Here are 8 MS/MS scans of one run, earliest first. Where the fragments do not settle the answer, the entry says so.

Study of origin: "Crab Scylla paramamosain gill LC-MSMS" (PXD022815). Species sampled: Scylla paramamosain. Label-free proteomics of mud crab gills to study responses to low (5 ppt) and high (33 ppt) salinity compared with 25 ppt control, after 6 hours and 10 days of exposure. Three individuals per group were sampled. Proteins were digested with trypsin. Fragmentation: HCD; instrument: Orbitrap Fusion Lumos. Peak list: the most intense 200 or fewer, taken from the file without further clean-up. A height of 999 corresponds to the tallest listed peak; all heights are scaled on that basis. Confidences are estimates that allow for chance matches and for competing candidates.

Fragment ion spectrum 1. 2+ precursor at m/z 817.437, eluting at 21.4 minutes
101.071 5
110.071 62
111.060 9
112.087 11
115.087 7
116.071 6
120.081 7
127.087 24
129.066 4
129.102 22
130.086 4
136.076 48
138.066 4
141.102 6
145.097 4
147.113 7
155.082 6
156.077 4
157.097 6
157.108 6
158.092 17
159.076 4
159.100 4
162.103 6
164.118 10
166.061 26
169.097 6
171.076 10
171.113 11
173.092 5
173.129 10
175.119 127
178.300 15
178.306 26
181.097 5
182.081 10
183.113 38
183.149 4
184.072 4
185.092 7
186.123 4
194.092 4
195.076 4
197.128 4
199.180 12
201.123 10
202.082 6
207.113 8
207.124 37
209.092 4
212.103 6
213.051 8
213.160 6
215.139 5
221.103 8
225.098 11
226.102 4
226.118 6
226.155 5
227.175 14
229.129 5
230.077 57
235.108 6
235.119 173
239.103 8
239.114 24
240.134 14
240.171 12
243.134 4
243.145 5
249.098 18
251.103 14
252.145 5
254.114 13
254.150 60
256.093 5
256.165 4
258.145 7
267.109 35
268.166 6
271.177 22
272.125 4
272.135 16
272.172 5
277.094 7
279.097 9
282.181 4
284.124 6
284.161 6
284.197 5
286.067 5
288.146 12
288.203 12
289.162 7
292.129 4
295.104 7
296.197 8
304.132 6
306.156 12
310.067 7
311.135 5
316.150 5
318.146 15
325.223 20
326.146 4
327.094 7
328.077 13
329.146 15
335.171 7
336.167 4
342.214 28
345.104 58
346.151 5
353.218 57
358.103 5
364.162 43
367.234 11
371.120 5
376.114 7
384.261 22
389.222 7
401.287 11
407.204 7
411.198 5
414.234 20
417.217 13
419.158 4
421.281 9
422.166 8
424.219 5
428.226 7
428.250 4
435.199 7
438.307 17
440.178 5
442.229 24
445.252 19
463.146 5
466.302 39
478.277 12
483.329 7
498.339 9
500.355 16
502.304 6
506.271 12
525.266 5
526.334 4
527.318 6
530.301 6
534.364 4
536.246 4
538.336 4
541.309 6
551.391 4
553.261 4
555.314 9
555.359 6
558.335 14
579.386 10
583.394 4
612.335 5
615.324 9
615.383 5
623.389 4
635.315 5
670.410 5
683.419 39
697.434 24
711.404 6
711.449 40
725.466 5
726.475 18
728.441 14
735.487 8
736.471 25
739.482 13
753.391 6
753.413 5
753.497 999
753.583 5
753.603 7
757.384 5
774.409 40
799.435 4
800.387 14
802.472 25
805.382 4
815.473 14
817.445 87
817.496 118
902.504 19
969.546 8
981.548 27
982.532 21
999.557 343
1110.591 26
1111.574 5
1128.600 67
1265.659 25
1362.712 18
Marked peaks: 110.071 imm(H), 112.087 imm(R-NH3), 157.108 y1-H2O, 158.092 y1-NH3, 173.129 a2, 175.119 y1, 183.113 b2-H2O, 201.123 b2, 240.134 int SGI-H2O, 254.114 int PSS-H2O, 254.150 b3-H2O, 258.145 int SGI, 272.125 int PSS, 272.135 y2-NH3, 284.197 int GII, 289.162 y2, 306.156 int APH, 329.146 int PSSG, 346.151 int PHE-H2O, 364.162 int PHE, 407.204 int TAPH, 428.226 y4-NH3, 435.199 int APHE, 442.229 int PSSGI, 445.252 y4, 478.277 a5, 506.271 b5, 541.309 y5-NH3, 555.314 int PSSGII, 558.335 y5, 635.315 b6, 728.441 y7, 815.473 y8, 902.504 y9, 981.548 y10-H2O, 982.532 y10-NH3, 999.557 y10, 1110.591 y11-H2O, 1111.574 y11-NH3, 1128.600 y11, 1265.659 y12, 1362.712 y13
Ranked matches: {"VTAPHEPSSGIIGVNR": 0.99}
Bond coverage: 12 of 15
Organism: Scylla paramamosain
Termini: one end was not made by the enzyme
Order not shown by the fragments: V1-T2, G10-I11, G13-V14

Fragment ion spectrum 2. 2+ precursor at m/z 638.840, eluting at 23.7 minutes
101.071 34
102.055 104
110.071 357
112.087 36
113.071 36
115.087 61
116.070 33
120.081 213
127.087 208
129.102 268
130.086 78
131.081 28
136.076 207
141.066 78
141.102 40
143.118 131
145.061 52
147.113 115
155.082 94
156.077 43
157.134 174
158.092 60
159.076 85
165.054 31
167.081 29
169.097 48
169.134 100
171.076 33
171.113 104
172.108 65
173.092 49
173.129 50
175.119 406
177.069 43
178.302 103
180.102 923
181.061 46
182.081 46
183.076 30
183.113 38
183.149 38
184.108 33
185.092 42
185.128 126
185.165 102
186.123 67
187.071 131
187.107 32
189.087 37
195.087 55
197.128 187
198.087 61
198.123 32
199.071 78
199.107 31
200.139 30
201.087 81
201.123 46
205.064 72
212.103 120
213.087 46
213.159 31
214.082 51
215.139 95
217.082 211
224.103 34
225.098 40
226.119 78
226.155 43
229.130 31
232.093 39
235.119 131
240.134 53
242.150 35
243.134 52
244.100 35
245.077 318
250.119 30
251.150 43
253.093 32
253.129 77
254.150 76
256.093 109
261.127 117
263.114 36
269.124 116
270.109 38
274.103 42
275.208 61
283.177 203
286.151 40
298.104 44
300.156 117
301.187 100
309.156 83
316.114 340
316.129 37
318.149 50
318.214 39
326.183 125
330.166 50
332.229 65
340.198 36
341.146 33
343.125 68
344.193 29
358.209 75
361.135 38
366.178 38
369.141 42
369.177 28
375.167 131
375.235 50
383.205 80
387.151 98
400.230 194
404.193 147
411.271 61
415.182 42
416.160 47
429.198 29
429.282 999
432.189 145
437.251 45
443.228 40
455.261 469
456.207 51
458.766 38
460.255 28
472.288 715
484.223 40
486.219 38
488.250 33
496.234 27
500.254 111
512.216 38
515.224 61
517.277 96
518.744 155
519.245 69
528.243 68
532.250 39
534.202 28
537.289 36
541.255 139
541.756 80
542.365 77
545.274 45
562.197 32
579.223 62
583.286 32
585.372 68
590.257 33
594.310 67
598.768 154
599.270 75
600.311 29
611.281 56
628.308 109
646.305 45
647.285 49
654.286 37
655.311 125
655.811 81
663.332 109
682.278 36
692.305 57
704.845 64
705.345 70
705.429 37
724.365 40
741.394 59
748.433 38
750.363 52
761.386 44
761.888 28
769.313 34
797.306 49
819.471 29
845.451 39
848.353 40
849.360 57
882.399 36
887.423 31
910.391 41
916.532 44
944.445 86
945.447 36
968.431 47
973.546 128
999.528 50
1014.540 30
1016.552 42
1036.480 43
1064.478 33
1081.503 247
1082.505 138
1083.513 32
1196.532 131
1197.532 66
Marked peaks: 129.102 y1-H2O, 130.086 y1-NH3, 136.076 imm(Y), 147.113 y1, 197.128 b2-CH4SO, 254.150 b3-CH4SO, 261.127 b2, 301.187 y2-NH3, 318.149 b3, 318.214 y2, 358.209 y3-NH3, 375.235 y3, 455.261 y4-NH3, 472.288 y4, 512.216 b5-NH3, 585.372 y5, 628.308 b6-CH4SO, 692.305 b6, 741.394 b7-CH4SO, 748.433 y6, 845.451 y7-NH3, 999.528 y9-NH3, 1016.552 y9
Ranked matches: {"IM[+15.9949]GPNYIPGK[+43.0058]K": 0.85}
Bond coverage: 8 of 10
Order not shown by the fragments: I1-M2, P4-N5

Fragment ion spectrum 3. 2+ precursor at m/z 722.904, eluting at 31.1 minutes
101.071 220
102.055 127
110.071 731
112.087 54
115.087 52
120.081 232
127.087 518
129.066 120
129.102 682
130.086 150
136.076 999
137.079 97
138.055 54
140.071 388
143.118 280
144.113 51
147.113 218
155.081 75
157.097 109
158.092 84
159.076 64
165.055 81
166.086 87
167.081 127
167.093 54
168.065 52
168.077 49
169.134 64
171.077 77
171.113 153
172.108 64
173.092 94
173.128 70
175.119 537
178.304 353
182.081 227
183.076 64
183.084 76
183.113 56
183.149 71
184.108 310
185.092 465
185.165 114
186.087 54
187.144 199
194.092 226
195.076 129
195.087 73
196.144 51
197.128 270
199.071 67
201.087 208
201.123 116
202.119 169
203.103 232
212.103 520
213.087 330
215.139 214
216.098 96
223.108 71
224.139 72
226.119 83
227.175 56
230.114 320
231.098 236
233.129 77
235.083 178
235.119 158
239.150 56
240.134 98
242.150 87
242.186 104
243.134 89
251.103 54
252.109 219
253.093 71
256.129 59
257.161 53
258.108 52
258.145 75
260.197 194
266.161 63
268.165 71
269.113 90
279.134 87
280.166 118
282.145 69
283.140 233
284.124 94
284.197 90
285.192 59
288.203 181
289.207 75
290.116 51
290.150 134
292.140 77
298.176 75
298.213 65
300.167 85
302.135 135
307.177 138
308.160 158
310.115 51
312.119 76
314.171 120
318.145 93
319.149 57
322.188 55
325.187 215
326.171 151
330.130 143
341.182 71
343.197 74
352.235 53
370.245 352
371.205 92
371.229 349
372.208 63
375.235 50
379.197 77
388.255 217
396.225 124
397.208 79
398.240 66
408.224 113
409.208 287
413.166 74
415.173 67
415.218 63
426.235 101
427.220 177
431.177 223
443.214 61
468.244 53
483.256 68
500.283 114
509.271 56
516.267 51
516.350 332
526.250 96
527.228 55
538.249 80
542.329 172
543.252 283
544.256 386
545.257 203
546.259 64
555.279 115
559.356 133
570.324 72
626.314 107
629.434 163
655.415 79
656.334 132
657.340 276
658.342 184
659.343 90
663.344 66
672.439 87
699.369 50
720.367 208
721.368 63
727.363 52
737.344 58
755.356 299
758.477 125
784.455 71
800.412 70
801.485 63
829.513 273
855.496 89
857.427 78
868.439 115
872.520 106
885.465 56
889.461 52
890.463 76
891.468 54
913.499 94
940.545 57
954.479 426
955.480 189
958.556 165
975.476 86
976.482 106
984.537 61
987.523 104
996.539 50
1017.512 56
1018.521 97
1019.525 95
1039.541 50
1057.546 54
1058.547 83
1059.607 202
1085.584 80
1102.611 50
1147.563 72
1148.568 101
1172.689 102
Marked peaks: none made
Ranked matches: unidentified

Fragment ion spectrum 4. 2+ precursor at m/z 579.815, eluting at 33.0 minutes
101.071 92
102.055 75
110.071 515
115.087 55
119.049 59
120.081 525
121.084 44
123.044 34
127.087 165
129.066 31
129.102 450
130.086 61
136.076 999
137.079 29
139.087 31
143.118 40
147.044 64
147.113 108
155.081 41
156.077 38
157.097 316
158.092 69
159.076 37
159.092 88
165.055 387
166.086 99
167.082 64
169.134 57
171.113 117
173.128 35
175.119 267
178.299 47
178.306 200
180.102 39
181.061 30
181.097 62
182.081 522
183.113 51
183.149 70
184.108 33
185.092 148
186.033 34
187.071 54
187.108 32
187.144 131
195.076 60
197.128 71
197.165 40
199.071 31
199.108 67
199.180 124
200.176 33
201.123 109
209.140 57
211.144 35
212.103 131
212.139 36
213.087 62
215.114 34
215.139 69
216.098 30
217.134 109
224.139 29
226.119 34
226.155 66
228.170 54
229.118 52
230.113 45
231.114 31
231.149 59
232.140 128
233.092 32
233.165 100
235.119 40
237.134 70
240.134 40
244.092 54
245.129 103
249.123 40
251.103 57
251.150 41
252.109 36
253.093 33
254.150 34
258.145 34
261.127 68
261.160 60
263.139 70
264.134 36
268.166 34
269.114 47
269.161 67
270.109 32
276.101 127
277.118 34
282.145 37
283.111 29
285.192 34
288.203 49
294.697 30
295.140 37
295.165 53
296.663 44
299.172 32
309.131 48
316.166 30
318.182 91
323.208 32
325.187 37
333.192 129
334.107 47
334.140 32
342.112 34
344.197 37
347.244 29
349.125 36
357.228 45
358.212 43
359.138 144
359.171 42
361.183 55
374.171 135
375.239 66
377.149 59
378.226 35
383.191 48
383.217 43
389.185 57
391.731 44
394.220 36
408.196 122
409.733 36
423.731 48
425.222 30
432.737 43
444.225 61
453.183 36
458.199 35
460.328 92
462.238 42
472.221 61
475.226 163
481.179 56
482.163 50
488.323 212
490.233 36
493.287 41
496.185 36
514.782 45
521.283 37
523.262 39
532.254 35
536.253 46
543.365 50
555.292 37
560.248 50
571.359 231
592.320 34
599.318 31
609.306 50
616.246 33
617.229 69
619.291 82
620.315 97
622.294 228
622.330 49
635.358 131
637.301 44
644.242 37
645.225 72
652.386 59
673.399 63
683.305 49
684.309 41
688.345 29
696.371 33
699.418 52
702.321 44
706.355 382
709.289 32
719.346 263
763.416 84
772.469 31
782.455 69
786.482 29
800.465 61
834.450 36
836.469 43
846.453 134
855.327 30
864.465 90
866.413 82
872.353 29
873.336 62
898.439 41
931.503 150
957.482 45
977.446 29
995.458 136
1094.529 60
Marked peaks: 101.071 imm(Q), 120.081 imm(F), 121.084 imm(F) iso1, 136.076 imm(Y), 137.079 imm(Y) iso1, 182.081 y1, 200.176 a2, 211.144 b2-NH3, 228.170 b2, 295.165 y2, 318.182 b5^2+, 347.244 a3, 357.228 b3-H2O, 358.212 b3-NH3, 359.138 int M[+15.9949]QT-H2O, 375.239 b3, 377.149 int M[+15.9949]QT, 389.185 int LM[+15.9949]Q, 408.196 int FLM[+15.9949], 423.731 b7-H2O^2+, 432.737 b7^2+, 460.328 a4, 488.323 b4, 490.233 int LM[+15.9949]QT, 536.253 int FLM[+15.9949]Q, 571.359 b5-CH4SO, 635.358 b5, 699.418 b6-CH4SO, 763.416 b6, 800.465 b7-CH4SO, 836.469 a7, 846.453 b7-H2O, 864.465 b7
Ranked matches: {"KVFLM[+15.9949]QTIY": 0.95}
Bond coverage: 7 of 8
Termini: one end was not made by the enzyme
Order not shown by the fragments: K1-V2

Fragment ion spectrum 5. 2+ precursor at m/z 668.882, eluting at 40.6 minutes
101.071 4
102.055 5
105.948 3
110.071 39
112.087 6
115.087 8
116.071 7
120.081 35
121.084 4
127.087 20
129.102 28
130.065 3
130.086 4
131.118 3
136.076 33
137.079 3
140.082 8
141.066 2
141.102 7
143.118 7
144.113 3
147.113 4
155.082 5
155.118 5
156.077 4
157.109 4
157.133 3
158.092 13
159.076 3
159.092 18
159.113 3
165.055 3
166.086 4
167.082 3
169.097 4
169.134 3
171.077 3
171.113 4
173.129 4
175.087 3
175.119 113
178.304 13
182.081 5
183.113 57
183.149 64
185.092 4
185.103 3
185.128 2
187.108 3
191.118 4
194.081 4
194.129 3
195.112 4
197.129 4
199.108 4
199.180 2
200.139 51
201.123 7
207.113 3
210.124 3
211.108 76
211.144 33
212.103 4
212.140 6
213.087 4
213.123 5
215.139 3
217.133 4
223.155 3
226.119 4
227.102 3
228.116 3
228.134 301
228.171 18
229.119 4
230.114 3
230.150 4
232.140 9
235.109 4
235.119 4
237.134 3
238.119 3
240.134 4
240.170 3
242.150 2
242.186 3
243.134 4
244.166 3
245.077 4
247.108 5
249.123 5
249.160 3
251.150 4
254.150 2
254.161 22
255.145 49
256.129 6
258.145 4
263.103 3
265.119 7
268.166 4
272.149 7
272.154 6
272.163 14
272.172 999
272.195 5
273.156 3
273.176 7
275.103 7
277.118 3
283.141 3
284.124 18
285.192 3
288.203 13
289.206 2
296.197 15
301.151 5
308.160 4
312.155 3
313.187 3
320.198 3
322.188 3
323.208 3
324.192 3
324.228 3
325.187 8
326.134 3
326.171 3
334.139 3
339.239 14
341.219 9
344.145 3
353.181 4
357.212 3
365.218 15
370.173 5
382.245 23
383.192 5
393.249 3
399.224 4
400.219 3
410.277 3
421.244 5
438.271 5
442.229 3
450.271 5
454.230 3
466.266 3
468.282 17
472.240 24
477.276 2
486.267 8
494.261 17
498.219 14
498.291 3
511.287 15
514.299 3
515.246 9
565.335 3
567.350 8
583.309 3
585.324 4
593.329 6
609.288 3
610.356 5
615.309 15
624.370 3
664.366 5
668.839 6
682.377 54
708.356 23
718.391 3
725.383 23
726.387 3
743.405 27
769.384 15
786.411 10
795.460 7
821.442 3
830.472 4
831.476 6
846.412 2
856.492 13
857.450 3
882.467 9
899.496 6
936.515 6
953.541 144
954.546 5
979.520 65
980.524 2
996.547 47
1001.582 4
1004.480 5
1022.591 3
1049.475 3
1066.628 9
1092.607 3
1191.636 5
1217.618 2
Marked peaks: none made
Ranked matches: no peptide assigned

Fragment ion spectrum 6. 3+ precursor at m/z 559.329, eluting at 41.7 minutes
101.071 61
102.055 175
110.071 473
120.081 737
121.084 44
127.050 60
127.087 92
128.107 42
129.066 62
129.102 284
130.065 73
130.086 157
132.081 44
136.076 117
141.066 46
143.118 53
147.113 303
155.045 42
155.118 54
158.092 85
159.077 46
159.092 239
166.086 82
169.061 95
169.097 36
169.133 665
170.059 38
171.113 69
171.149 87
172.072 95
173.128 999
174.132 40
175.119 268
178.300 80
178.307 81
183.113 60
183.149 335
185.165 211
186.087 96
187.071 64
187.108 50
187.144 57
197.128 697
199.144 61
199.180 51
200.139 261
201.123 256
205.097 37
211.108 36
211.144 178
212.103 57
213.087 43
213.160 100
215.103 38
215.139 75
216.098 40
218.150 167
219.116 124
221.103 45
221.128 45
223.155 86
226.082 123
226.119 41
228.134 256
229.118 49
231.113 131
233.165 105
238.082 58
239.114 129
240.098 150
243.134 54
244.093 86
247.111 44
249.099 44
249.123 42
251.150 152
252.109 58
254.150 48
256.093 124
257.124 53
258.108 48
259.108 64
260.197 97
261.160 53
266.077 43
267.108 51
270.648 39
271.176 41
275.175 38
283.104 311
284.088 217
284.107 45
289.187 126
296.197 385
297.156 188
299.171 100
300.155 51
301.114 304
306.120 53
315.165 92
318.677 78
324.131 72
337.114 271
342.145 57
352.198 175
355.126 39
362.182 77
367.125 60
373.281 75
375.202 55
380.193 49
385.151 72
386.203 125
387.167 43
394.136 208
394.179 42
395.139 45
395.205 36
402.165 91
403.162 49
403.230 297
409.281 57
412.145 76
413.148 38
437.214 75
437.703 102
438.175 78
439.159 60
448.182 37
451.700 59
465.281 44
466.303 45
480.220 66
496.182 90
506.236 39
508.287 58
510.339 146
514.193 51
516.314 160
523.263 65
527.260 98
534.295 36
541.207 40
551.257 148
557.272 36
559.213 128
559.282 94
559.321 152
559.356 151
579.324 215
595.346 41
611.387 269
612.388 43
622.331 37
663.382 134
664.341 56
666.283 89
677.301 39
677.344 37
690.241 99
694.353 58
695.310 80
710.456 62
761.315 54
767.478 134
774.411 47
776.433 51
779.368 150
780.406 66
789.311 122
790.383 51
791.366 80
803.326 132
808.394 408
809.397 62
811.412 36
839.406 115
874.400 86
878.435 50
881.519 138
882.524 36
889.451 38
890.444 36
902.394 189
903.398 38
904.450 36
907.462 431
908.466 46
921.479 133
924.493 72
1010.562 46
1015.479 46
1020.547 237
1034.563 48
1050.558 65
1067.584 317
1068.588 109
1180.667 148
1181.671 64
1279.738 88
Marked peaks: 102.055 imm(E), 110.071 imm(H), 129.102 y1-H2O, 130.086 y1-NH3, 147.113 y1, 173.128 a2, 174.132 a2 iso1, 183.113 b2-H2O, 187.144 y3^2+, 201.123 b2, 260.197 y2, 283.104 int GEN-H2O, 284.107 int GEN-H2O iso1, 296.197 int PVV, 300.155 int LGE, 301.114 int GEN, 352.198 int THI, 373.281 y3, 395.205 int GVTH, 409.281 int LPVV, 465.281 int THII, 466.303 int PVVLG, 510.339 y4, 534.295 y10^2+, 595.346 int PVVLGE, 611.387 y5, 612.388 y5 iso1, 710.456 y6, 767.478 y7, 881.519 y8, 882.524 y8 iso1, 1010.562 y9, 1050.558 y10-NH3, 1067.584 y10, 1068.588 y10 iso1, 1180.667 y11, 1181.671 y11 iso1, 1279.738 y12
Ranked matches: {"SLPVVLGENGVTHIIK": 0.99}
Bond coverage: 13 of 15
Termini: one end was not made by the enzyme
Order not shown by the fragments: S1-L2, P3-V4

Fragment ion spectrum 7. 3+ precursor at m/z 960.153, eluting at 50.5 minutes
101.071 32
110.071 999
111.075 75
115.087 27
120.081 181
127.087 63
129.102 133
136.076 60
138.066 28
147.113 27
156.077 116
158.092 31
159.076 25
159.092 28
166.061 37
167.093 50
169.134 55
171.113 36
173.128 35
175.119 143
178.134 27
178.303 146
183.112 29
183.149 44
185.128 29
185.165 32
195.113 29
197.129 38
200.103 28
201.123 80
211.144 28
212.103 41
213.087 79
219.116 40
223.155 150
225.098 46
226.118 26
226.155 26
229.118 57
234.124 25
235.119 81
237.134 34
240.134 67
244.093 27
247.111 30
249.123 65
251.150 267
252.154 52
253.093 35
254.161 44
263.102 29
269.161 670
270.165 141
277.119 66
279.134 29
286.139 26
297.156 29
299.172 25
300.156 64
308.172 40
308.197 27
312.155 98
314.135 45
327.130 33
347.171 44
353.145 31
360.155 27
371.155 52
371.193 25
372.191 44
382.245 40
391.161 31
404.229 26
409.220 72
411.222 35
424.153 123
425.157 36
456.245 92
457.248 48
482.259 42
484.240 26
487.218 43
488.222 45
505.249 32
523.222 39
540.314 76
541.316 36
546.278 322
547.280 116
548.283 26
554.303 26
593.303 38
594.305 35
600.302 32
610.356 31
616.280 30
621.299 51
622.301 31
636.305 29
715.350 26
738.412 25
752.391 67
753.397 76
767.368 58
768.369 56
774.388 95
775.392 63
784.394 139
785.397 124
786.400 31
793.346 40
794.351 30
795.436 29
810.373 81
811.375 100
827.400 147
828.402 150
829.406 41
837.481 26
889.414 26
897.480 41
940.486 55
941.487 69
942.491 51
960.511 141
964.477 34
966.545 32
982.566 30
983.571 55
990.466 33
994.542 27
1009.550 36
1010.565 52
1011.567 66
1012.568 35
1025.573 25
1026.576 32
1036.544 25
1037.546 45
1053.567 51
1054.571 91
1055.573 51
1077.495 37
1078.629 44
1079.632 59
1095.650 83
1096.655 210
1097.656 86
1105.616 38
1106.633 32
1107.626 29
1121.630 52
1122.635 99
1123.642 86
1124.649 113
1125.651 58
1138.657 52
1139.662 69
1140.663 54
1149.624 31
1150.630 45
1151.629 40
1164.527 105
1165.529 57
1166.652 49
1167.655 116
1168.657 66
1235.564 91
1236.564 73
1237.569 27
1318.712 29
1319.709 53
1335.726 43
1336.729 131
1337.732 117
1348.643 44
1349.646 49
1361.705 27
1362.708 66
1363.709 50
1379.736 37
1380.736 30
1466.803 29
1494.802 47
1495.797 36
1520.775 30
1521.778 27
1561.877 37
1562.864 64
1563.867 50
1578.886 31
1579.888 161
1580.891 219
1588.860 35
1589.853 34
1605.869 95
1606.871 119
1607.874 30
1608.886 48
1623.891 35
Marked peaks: 101.071 imm(Q), 110.071 imm(H), 111.075 imm(H) iso1, 120.081 imm(F), 158.092 y1-NH3, 175.119 y1, 249.123 a2, 277.119 b2, 286.139 int DVA, 299.172 int LGQ, 312.155 int PVD, 360.155 b3-CH4SO, 409.220 y3, 411.222 int PVDV, 424.153 b3, 425.157 b3 iso1, 482.259 int PVDVA, 487.218 y8-NH3^2+, 523.222 b4, 546.278 y4, 547.280 y4 iso1, 548.283 y4 iso2, 636.305 b5, 715.350 y13-H2O^2+, 774.388 y6, 775.392 y6 iso1, 889.414 y7, 990.466 y8, 1077.495 y9, 1164.527 y10, 1165.529 y10 iso1, 1235.564 y11, 1236.564 y11 iso1, 1237.569 y11 iso2, 1348.643 y12, 1349.646 y12 iso1, 1578.886 b15-CH4SO, 1579.888 b15-CH4SO iso1, 1580.891 b15-CH4SO iso2
Ranked matches: {"FEM[+15.9949]VLGQKPVDVAVIASSTDLDHSFR picked at isotope +1": 0.90}
Bond coverage: 14 of 25
Organism: Scylla paramamosain
Order not shown by the fragments: F1-E2, G6-V14, L21-D22, S24-F25

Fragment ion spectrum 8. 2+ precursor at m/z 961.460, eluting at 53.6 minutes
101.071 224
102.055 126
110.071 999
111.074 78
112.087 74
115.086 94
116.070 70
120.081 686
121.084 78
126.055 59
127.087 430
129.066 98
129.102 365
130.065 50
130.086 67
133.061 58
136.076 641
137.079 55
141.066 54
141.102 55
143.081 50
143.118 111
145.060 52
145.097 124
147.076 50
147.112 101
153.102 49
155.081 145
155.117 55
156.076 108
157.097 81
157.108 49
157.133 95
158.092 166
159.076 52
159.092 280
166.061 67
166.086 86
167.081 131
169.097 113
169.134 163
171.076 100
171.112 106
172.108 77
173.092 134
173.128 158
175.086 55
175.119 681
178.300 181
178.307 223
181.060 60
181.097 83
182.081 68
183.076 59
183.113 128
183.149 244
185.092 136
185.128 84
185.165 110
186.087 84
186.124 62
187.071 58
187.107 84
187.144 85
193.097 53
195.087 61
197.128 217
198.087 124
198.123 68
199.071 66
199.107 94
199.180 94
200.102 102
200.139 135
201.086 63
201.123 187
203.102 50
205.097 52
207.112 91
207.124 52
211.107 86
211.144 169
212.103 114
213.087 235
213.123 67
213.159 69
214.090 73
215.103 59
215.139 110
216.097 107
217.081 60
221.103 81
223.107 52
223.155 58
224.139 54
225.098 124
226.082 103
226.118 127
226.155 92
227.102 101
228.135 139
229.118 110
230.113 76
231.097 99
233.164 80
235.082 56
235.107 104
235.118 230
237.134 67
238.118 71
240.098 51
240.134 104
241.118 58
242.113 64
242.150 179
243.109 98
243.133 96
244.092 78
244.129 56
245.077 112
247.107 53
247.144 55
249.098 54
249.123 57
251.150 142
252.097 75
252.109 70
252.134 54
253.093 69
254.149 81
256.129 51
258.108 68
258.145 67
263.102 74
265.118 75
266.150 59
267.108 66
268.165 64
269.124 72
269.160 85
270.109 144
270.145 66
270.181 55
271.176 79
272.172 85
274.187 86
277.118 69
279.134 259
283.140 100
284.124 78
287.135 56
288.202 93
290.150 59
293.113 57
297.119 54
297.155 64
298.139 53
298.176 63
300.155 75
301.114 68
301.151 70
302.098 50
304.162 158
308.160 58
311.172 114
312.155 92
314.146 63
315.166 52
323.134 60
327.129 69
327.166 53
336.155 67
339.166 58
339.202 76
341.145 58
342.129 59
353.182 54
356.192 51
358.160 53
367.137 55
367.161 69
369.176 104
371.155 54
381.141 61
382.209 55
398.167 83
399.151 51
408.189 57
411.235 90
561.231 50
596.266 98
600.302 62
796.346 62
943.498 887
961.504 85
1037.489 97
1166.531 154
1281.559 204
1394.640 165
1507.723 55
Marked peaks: 101.071 imm(Q), 102.055 imm(E), 112.087 imm(R-NH3), 136.076 imm(Y), 137.079 imm(Y) iso1, 145.097 a2, 155.081 b2-H2O, 157.108 y1-H2O, 158.092 y1-NH3, 173.092 b2, 175.119 y1, 283.140 b3-H2O, 284.124 b3-NH3, 287.135 y2-NH3, 301.151 b3, 304.162 y2, 398.167 b4-NH3, 596.266 y4, 796.346 y6, 1037.489 y8, 1166.531 y9, 1281.559 y10, 1394.640 y11, 1507.723 y12
Ranked matches: {"TAQNLIDEIQAEYEER": 0.99}
Bond coverage: 11 of 15
Organism: Scylla paramamosain
Termini: one end was not made by the enzyme
Order not shown by the fragments: T1-A2, I9-Q10, A11-E12, Y13-E14